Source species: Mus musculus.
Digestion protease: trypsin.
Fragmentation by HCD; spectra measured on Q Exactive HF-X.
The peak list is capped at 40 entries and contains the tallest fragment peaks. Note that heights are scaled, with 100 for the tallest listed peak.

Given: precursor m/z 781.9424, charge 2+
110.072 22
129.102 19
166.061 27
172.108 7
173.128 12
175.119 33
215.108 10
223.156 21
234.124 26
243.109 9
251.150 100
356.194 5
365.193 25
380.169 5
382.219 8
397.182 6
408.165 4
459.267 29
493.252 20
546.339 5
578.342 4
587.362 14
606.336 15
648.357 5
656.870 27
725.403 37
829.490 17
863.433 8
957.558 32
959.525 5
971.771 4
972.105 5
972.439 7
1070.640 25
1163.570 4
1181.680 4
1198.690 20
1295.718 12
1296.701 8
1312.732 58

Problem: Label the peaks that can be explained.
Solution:
| m/z | ion |
|---|---|
| 175.119 | y1 |
| 459.267 | y4 |
| 587.362 | y5 |
| 829.490 | y7 |
| 1070.640 | y9 |
| 1198.690 | y10 |
| 1312.732 | y11 |
| 656.870 | y11^2 |
| 725.403 | y12^2 |
| 251.150 | b2 |
| 365.193 | b3 |
| 493.252 | b4 |
| 606.336 | b5 |
| 863.433 | b7 |
| 1295.718 | y11-NH3 |
| 648.357 | y11-NH3^2 |
| 223.156 | a2 |
| 578.342 | a5 |
| 243.109 | NQ internal |
| 356.194 | NQL internal |
| 380.169 | HNQ internal |
| 110.072 | imm. H |

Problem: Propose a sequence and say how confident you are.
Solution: LHNQLQELKGNIR, 99%

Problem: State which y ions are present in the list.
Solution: y1, y4, y5, y7, y9, y10, y11 and y12.

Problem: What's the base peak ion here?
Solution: The annotation at m/z 251.150 is b2, which stands for the first 2 residues (LH), charge 1+.

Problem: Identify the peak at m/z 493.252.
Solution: It is b4 at m/z 493.252: the first 4 residues (LHNQ), charge 1+.